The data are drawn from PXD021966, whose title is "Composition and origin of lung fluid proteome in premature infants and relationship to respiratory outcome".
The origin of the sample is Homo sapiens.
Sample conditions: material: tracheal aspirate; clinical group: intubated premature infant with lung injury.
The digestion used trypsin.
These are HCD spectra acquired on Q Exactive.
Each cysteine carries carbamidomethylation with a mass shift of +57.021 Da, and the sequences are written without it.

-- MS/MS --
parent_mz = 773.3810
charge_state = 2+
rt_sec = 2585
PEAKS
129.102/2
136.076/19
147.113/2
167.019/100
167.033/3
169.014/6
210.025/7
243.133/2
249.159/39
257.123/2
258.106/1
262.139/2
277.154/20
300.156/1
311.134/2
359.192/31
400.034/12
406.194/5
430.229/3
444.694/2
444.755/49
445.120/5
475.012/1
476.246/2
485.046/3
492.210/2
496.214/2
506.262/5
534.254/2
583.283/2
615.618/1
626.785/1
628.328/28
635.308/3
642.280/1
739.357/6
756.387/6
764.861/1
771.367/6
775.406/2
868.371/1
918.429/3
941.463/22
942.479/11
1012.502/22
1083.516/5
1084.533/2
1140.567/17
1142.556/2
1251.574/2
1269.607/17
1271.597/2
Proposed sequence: YLEGAAGQQPTAPDK (firm)
Calculated mass: 1544.7471 Da | Mass error: +0.2 ppm | Matched intensity: 52% | Bond coverage: 10 of 14 | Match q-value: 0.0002 | Species: Homo sapiens | Observed mass: 1544.747 Da
Peak annotations: y1-H2O = 129.102; Y immonium = 136.076; y1 = 147.113; internal LE = 243.133; a2 = 249.159; internal QQ = 257.123; internal EGA = 258.106; y2 = 262.139; b2 = 277.154; internal LEG = 300.156; y3 = 359.192; b3 = 406.194; y4 = 430.229; a5 = 506.262; b5 = 534.254; y6 = 628.328; y13^2+ = 635.308; y7-NH3 = 739.357; y7 = 756.387; p-NH3^2+ = 764.861; b9 = 918.429; y9 = 941.463; y10 = 1012.502; y12 = 1140.567; y13 = 1269.607